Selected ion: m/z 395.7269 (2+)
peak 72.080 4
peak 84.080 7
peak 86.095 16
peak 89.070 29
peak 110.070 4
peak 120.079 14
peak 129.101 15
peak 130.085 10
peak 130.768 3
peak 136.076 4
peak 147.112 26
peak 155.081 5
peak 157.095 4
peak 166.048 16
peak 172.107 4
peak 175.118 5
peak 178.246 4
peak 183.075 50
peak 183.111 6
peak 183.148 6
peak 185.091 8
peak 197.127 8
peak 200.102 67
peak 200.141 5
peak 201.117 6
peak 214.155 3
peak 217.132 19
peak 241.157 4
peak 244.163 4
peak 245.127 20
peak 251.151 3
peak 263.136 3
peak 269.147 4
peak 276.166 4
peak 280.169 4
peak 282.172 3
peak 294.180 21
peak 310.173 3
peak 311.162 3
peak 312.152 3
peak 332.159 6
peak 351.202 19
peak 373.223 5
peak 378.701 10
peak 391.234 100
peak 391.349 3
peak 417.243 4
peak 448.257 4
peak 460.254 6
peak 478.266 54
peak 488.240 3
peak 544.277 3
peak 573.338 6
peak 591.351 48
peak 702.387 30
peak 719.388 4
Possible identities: {"AQISPFK": "99%"}
Modified residues: none
Molecular formula: C37H59N9O10
Calculated monoisotopic mass: 789.4385 Da
Precursor mass error: +1.0 ppm
Backbone bonds with an ion: 5 of 6
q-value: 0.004
Neutral mass: 789.439 Da
Identified fragments: immonium K-NH3 at 84.080; immonium L/I at 86.095; immonium F at 120.079; y1-H2O at 129.101; y1-NH3 at 130.085; y1 at 147.112; int(SP-CO) at 157.095; a2 at 172.107; b2-NH3 at 183.075; int(SP) at 185.091; b2 at 200.102; int(PF-CO) at 217.132; int(PF) at 245.127; y2 at 294.180; int(SPF) at 332.159; y6-H2O²⁺ at 351.202; y3-H2O at 373.223; y3 at 391.234; y4-H2O at 460.254; y4 at 478.266; y5-H2O at 573.338; y5 at 591.351; y6-NH3 at 702.387

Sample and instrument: Sample conditions: organism: Saccharomyces cerevisiae. The enzyme used for digestion was trypsin. The technique used to fragment the peptides was HCD.